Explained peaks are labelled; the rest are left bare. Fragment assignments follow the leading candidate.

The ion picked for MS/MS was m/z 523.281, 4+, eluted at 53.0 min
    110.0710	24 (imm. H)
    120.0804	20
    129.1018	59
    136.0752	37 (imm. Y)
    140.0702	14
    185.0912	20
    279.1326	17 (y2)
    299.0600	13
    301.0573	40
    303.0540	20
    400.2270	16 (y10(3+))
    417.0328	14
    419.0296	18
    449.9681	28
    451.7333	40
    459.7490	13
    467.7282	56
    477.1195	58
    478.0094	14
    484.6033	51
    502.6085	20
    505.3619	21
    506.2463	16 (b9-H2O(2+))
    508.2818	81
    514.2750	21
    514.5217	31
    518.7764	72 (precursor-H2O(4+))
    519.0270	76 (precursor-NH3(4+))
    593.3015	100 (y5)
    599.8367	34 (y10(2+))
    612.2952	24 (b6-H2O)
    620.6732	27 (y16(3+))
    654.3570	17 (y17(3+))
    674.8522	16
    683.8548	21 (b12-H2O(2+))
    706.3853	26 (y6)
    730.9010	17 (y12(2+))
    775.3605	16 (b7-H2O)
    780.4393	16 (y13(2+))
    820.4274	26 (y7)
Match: ETGDKVYVHLKNLASRPY
Certainty: confident
Mods: none
Formula: C94H148N26O28
Intensity explained: 47%
Taxon: Homo sapiens
Observed mass: 2089.095 Da

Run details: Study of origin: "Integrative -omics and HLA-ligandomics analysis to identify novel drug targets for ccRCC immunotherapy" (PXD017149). The sample comes from Homo sapiens. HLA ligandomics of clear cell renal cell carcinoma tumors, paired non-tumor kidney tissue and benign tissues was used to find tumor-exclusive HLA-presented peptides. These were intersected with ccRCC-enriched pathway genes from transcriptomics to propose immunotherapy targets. Experimental condition: material: tumor tissue; clinical group: clear cell renal cell carcinoma; extract: HLA class II peptides (Tü39 and L243 immunoprecipitation). Prep note: protease digestion skipped. Acquisition details: instrument LTQ Orbitrap, fragmentation HCD.